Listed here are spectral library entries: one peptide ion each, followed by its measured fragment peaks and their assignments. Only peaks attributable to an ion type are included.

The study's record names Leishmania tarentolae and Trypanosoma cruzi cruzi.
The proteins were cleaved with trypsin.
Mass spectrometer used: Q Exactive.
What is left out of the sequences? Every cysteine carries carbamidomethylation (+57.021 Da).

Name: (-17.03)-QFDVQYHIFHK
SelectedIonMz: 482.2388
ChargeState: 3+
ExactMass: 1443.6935
peaks:
  101.071: 9  # immonium Q
  110.072: 33  # immonium H
  120.081: 100  # immonium F
  129.103: 20  # y1-18
  130.087: 12  # y1-17
  136.076: 5  # immonium Y
  147.113: 20  # y1
  231.113: 81  # a2
  259.108: 22  # b2
  266.161: 12  # y2-18
  284.172: 8  # y2
  285.134: 6  # int. FH
  374.135: 9  # b3
  398.216: 6  # int. HIF
  431.240: 15  # y3
  478.242: 5  # y7-17^2
  544.325: 7  # y4
  681.382: 11  # y5
Estimated confidence: secure

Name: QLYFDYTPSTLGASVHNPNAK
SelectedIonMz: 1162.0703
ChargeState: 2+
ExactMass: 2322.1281
peaks:
  214.154: 19  # a2
  242.149: 19  # b2
  277.152: 6  # int. LY
  388.186: 10  # b3-17
  405.211: 20  # b3
  426.164: 25  # int. YFD
  429.243: 24  # y4
  535.254: 5  # b4-17
  543.286: 13  # y5
  649.295: 12  # b5-18
  650.286: 18  # b5-17
  667.306: 7  # b5
  680.343: 17  # y6
  696.865: 8  # y14^2
  779.414: 5  # y7
  866.440: 8  # y8
  913.398: 7  # b7-18
  914.398: 10  # b7-17
  994.501: 21  # y10
  1107.601: 8  # y11
  1153.558: 10  # p-17^2
  1295.669: 9  # y13
  1374.709: 5  # y14-18
  1375.709: 8  # y14-17
  1392.719: 100  # y14
  1493.751: 23  # y15
  1639.817: 6  # y16-17
  1656.822: 15  # y16
  1771.852: 12  # y17
  1918.925: 8  # y18
  2082.010: 6  # y19
Estimated confidence: secure